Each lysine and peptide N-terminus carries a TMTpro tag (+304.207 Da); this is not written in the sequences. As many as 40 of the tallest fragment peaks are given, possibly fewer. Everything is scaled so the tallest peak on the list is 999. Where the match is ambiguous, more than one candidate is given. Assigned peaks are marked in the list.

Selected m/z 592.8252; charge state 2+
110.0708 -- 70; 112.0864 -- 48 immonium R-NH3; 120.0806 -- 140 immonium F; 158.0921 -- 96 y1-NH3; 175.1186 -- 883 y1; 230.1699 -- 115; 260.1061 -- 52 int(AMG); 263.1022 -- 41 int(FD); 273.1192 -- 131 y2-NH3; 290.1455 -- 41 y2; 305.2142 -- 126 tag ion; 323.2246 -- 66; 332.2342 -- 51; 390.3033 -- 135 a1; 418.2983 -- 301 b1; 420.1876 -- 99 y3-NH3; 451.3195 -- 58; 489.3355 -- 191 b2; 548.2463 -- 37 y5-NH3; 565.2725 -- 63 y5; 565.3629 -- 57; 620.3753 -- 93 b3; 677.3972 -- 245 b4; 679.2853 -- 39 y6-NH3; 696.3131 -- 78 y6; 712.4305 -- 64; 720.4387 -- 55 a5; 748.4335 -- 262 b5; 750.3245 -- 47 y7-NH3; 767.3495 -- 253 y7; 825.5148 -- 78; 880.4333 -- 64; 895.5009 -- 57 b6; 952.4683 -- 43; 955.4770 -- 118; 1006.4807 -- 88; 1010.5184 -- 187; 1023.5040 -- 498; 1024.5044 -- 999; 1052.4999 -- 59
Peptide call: IAMGAFDR - 0.99
PTMs: only the fixed ones; Precursor mass error: +1.2 ppm; Explained intensity: 57%; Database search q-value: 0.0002; Protein: Medium-chain specific acyl-CoA dehydrogenase, mitochondrial (Acadm, P45952); Location: 272-279; Residues the ladder does not order: none

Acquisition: The material is from Mus musculus. Experimental condition: strain: C57BL/6J; genotype: wild type; mixed in run: ages 6, 15, 24 and 30 months. Proteins were proteolysed with trypsin. The instrument was Orbitrap Fusion Lumos.